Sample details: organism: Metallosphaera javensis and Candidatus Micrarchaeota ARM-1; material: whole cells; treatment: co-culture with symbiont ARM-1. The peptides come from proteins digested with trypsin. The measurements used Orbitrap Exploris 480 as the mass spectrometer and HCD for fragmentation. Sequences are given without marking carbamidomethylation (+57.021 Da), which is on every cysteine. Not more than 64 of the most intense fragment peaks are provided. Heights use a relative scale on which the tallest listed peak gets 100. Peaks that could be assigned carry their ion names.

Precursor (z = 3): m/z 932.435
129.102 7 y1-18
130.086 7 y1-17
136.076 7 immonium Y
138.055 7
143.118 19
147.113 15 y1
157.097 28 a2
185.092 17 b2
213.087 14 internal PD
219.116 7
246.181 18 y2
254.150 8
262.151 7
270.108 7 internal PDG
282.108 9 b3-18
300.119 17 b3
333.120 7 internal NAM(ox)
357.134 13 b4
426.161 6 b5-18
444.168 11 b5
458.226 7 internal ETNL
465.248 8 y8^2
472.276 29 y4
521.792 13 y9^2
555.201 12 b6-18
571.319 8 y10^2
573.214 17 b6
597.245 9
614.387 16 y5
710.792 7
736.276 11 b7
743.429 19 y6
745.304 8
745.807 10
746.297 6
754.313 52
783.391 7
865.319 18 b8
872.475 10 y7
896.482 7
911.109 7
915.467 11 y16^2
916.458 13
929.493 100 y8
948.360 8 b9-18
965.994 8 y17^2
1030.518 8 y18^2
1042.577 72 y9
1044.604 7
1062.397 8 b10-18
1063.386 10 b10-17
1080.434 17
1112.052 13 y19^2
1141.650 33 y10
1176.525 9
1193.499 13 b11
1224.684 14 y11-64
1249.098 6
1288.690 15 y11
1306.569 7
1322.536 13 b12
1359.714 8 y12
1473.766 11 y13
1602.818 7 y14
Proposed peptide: SPDGSEYETNLENAM(ox)VIGEEK(me)PEVK, 0.85 or none of these, 0.15
Mods: oxidation on M15 and methylation on K21
Formula: C118H187N29O47S
Intensity explained: 76%
Bond coverage: 21 of 24
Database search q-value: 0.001
Neutral mass: 2794.283 Da
Stretches of unproven order: S1-P2, N10-L11, P22-E23